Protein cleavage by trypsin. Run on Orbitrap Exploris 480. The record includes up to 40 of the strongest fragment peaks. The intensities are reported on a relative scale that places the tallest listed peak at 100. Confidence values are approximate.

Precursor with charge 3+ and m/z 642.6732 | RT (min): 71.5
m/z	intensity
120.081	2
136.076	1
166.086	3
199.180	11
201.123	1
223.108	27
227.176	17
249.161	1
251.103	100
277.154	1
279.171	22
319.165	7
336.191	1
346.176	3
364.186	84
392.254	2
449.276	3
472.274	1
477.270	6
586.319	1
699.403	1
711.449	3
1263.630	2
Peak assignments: 472.27 y4, 586.32 y5, 699.40 y6
Sequences that fit: {"AGDIITDADIEILNPDLK": "60%"}
Neutral mass: 1924.998 Da